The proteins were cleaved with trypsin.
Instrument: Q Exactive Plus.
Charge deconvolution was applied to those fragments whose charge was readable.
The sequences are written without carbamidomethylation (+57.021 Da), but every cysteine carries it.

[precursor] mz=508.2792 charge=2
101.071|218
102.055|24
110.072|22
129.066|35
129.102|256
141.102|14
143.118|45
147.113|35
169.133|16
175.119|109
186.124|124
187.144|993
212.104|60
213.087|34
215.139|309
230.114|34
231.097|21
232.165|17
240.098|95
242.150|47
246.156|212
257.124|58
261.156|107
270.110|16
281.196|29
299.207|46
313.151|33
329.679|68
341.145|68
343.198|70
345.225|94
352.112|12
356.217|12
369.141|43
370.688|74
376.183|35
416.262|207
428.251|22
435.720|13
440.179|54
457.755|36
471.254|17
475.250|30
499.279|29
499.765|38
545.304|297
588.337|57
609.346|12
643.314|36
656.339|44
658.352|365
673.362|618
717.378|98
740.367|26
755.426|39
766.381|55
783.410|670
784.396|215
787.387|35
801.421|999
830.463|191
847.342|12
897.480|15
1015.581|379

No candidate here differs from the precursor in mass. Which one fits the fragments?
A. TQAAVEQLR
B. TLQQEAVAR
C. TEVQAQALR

Answer B: TLQQEAVAR.

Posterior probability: 99%
Peak identities: {"101.07": "imm Q", "102.06": "imm E", "175.12": "y1", "187.14": "a2", "215.14": "b2", "242.15": "int LQ", "246.16": "y2", "257.12": "int QQ", "343.20": "b3", "345.23": "y3", "416.26": "y4", "457.76": "y8(2+)", "471.25": "b4", "499.28": "precursor-18(2+)", "499.77": "precursor-17(2+)", "545.30": "y5", "656.34": "y6-17", "673.36": "y6", "783.41": "y7-18", "784.40": "y7-17", "801.42": "y7", "897.48": "y8-17"}